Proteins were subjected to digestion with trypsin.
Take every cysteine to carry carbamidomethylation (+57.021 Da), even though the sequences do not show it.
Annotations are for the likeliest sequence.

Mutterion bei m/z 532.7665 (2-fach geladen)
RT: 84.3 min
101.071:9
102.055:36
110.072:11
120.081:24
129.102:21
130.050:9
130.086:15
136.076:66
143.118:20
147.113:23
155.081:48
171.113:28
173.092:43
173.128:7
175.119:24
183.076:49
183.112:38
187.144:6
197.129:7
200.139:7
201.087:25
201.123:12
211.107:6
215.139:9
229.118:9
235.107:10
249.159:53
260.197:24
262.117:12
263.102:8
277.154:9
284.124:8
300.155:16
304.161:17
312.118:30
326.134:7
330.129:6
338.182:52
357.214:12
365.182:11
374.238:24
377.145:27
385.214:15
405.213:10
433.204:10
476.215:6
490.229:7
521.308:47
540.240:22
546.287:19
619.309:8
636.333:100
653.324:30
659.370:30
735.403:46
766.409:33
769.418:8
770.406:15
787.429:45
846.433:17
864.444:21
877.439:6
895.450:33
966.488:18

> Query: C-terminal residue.
The residue is lysine (K).

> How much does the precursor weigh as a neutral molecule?
First m/z − 1.00728, then × 2: 1063.518 Da.

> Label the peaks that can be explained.
* 102.06 = a1
* 120.08 = immonium F
* 129.10 = y1-H2O
* 130.09 = y1-NH3
* 147.11 = y1
* 173.09 = a2
* 183.08 = b2-H2O
* 201.09 = b2
* 260.20 = y2
* 300.16 = int(AEV)
* 312.12 = b3-H2O
* 330.13 = b3
* 357.21 = y3-NH3
* 374.24 = y3
* 377.15 = int(DFN)
* 476.22 = int(VDFN)
* 490.23 = int(DFNL)
* 521.31 = y4
* 619.31 = y5-NH3
* 636.33 = y5
* 735.40 = y6
* 846.43 = y7-H2O
* 864.44 = y7

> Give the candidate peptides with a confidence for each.
- EAEVDFNLK [0.99]